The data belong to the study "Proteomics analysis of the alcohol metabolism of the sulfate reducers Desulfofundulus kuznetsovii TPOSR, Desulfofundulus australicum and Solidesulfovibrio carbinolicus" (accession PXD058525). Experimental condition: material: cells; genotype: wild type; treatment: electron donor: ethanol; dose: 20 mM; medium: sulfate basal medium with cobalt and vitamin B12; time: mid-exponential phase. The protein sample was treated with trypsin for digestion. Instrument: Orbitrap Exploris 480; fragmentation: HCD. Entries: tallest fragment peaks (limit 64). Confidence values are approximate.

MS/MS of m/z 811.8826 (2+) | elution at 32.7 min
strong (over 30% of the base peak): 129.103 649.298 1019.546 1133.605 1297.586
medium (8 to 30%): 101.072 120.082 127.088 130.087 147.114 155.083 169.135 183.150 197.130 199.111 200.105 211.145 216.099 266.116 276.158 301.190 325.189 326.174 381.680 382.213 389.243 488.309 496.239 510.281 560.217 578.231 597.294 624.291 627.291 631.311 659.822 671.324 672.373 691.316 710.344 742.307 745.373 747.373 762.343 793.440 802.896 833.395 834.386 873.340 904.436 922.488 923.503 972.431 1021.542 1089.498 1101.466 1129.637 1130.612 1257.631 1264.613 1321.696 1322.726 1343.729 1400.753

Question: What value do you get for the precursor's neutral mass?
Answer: 1621.751 Da, found by subtracting 1.00728 from the m/z and multiplying the difference by 2.

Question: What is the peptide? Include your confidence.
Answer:
1. EPVPVEVMDMYGEK	secure

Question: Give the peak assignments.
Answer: y1-H2O at 129.103, y1-NH3 at 130.087, y1 at 147.114, a2 at 199.111, y2 at 276.158, b3 at 326.174, y4 at 496.239, y5 at 627.291, y11++ at 649.298, y6 at 742.307, y13++ at 747.373, y7 at 873.340, y8 at 972.431, y9 at 1101.466, y11 at 1297.586

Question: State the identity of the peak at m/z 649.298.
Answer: m/z 649.298 represents y11++, namely the last 11 residues (PVEVMDMYGEK), charge 2+.

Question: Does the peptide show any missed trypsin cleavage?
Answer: None present.

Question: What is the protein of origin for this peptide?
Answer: Malate dehydrogenase (C3Y92_04735, A0A4P6HIF0, Solidesulfovibrio carbinolicus), residues 355 to 368.